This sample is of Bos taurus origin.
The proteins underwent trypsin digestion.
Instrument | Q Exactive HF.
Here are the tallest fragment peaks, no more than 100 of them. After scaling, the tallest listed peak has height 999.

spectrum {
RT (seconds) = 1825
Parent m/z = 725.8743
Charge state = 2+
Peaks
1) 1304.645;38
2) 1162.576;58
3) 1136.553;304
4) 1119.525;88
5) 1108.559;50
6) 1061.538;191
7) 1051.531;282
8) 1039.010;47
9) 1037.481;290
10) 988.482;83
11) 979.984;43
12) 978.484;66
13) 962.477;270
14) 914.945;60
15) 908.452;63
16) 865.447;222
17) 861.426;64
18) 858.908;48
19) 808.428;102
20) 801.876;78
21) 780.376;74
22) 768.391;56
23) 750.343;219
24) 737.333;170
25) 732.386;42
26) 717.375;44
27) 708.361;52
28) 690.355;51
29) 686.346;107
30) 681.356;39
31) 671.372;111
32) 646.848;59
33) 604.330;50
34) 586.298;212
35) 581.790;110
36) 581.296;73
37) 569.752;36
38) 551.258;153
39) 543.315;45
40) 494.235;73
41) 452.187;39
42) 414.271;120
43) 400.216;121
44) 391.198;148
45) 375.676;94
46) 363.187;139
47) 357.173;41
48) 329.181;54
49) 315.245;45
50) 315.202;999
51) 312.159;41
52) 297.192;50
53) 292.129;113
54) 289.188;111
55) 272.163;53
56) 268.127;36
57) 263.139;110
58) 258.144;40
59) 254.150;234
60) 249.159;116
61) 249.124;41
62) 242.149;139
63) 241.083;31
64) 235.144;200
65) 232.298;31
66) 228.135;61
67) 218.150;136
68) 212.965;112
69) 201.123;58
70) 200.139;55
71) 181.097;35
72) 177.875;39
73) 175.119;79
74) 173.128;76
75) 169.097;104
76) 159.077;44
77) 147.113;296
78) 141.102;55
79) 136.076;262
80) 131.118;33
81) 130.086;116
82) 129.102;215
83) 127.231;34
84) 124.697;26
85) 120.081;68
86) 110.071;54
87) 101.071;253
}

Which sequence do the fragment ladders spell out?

With m/z 725.8743 and charge 2+, the precursor has a neutral mass of 1449.734 Da.

The y-ion series, read from the C-terminus, with a start of 19.018 (water plus a proton):
y1 147.113: +128.095 = K
y2 218.150: +71.037 = A
y3 315.202: +97.052 = P
y4 414.271: +99.069 = V
y5 543.315: +129.044 = E
y6 671.372: +128.057 = Q
y7 808.428: +137.056 = H
y8 865.447: +57.019 = G
y9 1051.531: +186.084 = W
The whole peptide (MH+) lies 399.21 above the last y ion, matching a gap (residues unknown)

b ions in order from the N-terminus, measured from a proton (1.007):
b2 159.077: +158.070 = a gap, perhaps A + S, or G + T
b3 272.163: +113.086 = L/I
b4 400.216: +128.053 = Q
b5 586.298: +186.082 = W
b7 780.376: +194.078 = a gap, perhaps G + H
b8 908.452: +128.076 = Q
b9 1037.481: +129.029 = E
b10 1136.553: +99.072 = V
b12 1304.645: +168.092 = a gap, perhaps A + P
Delta mass, final b ion to full peptide (MH+ minus water): 128.09 = K

The steps fix [gap 158.070]LQWGHQEVPAK, where a mass stands for residues that they leave open. L stands for leucine or isoleucine, which have the same mass.

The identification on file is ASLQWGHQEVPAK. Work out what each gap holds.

Gap 158.070 -> AS (158.069)
Whole peptide: calculated 1449.736 Da, measured 1449.734.

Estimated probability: 99%
What each peak is:
147.113 → y1
218.150 → y2
315.202 → y3
414.271 → y4
543.315 → y5
671.372 → y6
808.428 → y7
865.447 → y8
1051.531 → y9
646.848 → y11++
690.355 → y12++
159.077 → b2
272.163 → b3
400.216 → b4
586.298 → b5
780.376 → b7
908.452 → b8
1037.481 → b9
1136.553 → b10
1304.645 → b12
129.102 → y1-H2O
130.086 → y1-NH3
200.139 → y2-H2O
201.123 → y2-NH3
297.192 → y3-H2O
1162.576 → y10-NH3
581.296 → y10-H2O++
581.790 → y10-NH3++
681.356 → y12-H2O++
254.150 → b3-H2O
1119.525 → b10-NH3
1108.559 → a10
141.102 → internal PA-CO
169.097 → internal PA
242.149 → internal LQ
329.181 → internal SLQ
452.187 → internal GHQE
494.235 → internal HQEV
101.071 → Imm-Q
110.071 → Imm-H